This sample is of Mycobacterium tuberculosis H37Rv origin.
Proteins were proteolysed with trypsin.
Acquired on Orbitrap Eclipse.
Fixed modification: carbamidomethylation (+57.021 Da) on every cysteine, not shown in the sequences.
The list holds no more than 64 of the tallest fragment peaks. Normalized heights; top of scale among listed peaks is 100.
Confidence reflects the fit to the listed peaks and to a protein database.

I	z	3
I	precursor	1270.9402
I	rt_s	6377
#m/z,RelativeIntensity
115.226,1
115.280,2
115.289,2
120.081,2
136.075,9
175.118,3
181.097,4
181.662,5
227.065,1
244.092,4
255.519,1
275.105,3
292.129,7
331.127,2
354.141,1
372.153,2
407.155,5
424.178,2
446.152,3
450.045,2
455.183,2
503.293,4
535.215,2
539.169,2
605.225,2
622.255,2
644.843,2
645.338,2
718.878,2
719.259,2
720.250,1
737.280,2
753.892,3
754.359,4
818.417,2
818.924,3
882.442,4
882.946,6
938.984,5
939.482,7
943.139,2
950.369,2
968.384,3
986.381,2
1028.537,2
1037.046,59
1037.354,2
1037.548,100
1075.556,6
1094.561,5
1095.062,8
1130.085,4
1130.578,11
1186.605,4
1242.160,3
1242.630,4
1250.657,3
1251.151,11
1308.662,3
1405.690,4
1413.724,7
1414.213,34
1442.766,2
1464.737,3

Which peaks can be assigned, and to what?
{"175.118": "y1 +R", "503.293": "y4 +SLQ", "1075.556": "y10", "644.843": "y12²⁺ +GR", "753.892": "y14²⁺ +AF", "818.417": "y15²⁺ +E", "882.442": "y16²⁺ +Q", "938.984": "y17²⁺ +L", "1037.046": "y19²⁺ +PV", "1094.561": "y20²⁺ +D", "1130.085": "y21²⁺ +A", "1186.605": "y22²⁺ +L", "1250.657": "y23²⁺ +Q", "1413.724": "y26²⁺ +PND", "292.129": "b2 +YQ", "407.155": "b3 +D", "535.215": "b4 +Q", "622.255": "b5 +S", "737.280": "b6 +D", "1028.537": "y19-NH3²⁺", "1242.160": "y23-NH3²⁺", "275.105": "b2-NH3", "605.225": "b5-NH3", "719.259": "b6-H2O", "720.250": "b6-NH3", "331.127": "int DQS", "372.153": "int QDQ", "446.152": "int DQSD", "120.081": "imm F", "136.075": "imm Y", "818.924": "y15²⁺ iso1", "882.946": "y16²⁺ iso1", "939.482": "y17²⁺ iso1", "1037.548": "y19²⁺ iso1", "1095.062": "y20²⁺ iso1"}

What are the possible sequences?
YQDQSDFTPNDQLADPVLQEAFGRPFAGAESLQR
Estimated confidence: confident
Alternative assignments: n/a